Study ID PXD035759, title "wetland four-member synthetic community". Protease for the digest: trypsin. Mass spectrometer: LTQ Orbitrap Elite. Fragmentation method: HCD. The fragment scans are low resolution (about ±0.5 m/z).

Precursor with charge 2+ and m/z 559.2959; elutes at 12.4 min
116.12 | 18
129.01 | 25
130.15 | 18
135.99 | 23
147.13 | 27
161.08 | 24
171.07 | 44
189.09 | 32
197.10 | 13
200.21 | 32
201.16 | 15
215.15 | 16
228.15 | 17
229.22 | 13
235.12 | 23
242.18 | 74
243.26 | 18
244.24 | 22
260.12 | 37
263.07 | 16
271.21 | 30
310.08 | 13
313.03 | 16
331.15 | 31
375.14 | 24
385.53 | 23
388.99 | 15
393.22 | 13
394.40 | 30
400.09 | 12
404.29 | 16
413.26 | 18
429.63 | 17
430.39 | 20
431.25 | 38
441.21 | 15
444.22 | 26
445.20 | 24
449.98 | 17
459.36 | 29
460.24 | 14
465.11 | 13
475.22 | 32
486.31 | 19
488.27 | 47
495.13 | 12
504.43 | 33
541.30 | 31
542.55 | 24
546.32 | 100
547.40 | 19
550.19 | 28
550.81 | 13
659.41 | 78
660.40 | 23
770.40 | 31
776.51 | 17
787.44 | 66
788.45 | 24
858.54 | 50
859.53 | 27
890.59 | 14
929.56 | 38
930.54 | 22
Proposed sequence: STAAQIAAQEK
Reliability: 99%
Intensity explained: 51% | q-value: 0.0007 | Protein match: Basic membrane lipoprotein (Ccel_1406, B8I1G2) | Position in protein: 247-257 | Protein's organism: Ruminiclostridium cellulolyticum | Observed mass: 1116.577 Da | Residues the ladder does not order: S1-T2, Q9-E10
Fragment annotation: [(147.13, "y1"), (404.29, "y3"), (475.22, "y4"), (546.32, "y5"), (659.41, "y6"), (787.44, "y7"), (394.40, "y7++"), (858.54, "y8"), (929.56, "y9"), (189.09, "b2"), (260.12, "b3"), (331.15, "b4"), (459.36, "b5"), (171.07, "b2-H2O"), (242.18, "b3-H2O"), (441.21, "b5-H2O"), (161.08, "a2"), (550.19, "precursor-H2O++"), (547.40, "y5 isotope"), (660.40, "y6 isotope"), (788.45, "y7 isotope"), (859.53, "y8 isotope"), (930.54, "y9 isotope")]